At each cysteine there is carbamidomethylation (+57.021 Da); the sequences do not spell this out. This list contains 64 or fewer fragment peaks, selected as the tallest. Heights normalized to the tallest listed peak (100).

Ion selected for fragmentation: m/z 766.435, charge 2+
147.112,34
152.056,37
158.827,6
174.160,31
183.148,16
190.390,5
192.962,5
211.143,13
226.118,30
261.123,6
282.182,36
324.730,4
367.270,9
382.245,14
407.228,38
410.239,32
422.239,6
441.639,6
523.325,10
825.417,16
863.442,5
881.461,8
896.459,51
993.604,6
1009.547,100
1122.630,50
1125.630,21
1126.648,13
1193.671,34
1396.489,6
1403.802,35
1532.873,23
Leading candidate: GAPLAIIAFRDPYK [99%]
Modified residues: none
Molecular formula: C73H114N18O18
Calculated mass: 1530.8558 Da
Bond coverage: 9 of 13
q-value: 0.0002
Taxon: Caenorhabditis elegans
Order not shown by the fragments: G1-A2, F9-D11, P12-Y13
Fragment matches: y(8) at 1009.547, y(7) at 896.459, y(9) at 1122.630, y(3) at 407.228, internal APL at 282.182, y(12) at 1403.802, y(1) at 147.112, y(10) at 1193.671, b(5) at 410.239, b(3) at 226.118, b(11) at 1125.630, y(6) at 825.417, internal PL-CO at 183.148, a(5) at 382.245, internal PL at 211.143, b(6) at 523.325, internal PY at 261.123

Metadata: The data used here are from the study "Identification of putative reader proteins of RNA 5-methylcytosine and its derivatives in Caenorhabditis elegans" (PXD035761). Derived from Caenorhabditis elegans. Cleavage enzyme: trypsin. Data were collected on Q Exactive. Multiply charged fragments may be listed at their singly charged m/z, since the data were charge-deconvoluted.